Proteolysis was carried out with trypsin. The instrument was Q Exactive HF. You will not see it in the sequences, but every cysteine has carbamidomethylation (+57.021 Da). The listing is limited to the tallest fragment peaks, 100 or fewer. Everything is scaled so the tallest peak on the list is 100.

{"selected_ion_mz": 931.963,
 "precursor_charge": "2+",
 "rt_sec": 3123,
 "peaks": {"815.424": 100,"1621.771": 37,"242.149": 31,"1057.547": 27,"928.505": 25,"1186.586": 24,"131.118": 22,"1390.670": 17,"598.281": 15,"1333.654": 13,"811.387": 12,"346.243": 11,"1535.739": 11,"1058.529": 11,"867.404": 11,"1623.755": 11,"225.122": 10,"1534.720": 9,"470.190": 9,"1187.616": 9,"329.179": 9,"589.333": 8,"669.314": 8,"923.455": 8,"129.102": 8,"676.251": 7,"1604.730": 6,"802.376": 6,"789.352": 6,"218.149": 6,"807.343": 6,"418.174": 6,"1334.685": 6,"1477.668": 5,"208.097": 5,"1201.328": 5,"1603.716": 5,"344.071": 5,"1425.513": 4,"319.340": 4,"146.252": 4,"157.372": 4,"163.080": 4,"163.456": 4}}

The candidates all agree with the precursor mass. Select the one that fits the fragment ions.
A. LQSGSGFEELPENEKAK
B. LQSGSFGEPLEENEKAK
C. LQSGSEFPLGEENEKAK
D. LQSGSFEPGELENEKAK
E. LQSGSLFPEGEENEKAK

(A)
Number of matched b and y ions: 14 for A, 11 for B, 9 for C, 9 for D and 9 for E.

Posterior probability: 99%
Fragment annotation:
m/z 218.15: y2
m/z 346.24: y3
m/z 589.33: y5
m/z 815.42: y7
m/z 928.51: y8
m/z 1057.55: y9
m/z 1186.59: y10
m/z 1333.65: y11
m/z 1390.67: y12
m/z 1534.72: y14
m/z 1621.77: y15
m/z 811.39: y15^2
m/z 242.15: b2
m/z 329.18: b3
m/z 129.10: y1-18
m/z 1604.73: y15-17
m/z 802.38: y15-18^2
m/z 225.12: b2-17
m/z 789.35: b8-17
m/z 923.46: precursor-17^2
m/z 470.19: int PENE
m/z 598.28: int PENEK
m/z 669.31: int PENEKA